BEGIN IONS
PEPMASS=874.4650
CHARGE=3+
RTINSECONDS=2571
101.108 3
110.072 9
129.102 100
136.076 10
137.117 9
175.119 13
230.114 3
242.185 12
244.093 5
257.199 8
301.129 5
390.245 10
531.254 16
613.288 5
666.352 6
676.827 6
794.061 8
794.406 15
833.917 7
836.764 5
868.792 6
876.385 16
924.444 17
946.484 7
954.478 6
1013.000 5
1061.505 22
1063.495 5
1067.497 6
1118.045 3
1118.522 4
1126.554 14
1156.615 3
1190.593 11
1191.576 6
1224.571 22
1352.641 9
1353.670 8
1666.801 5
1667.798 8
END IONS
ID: IKKTQDQISNIKYHEEFEKSR
Certainty: 99%
Next best: none close
Theoretical neutral mass: 2620.3609 Da | Precursor error: +4.7 ppm | Matched intensity: 59%
Marked peaks:
175.119  y1
390.245  y3
666.352  y5
924.444  y7
1061.505  y8
531.254  y8²⁺
1224.571  y9
1352.641  y10
676.827  y10²⁺
1666.801  y13
833.917  y13²⁺
954.478  y15²⁺
1126.554  y18²⁺
1190.593  y19²⁺
794.061  y19³⁺
836.764  y20³⁺
242.185  b2
1156.615  b10
1067.497  y17-NH3²⁺
1118.045  y18-NH3²⁺
868.792  p-NH3³⁺
230.114  int. TQ
244.093  int. QD
257.199  int. KK
301.129  int. YH
101.108  K immonium
110.072  H immonium
136.076  Y immonium
1667.798  y13 iso1

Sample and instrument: Sampled organism(s): Homo sapiens. Conditions of this sample: material: breast tumour tissue (FFPE) spiked with super-SILAC mix. Proteolysis was carried out with trypsin. Acquired with HCD fragmentation.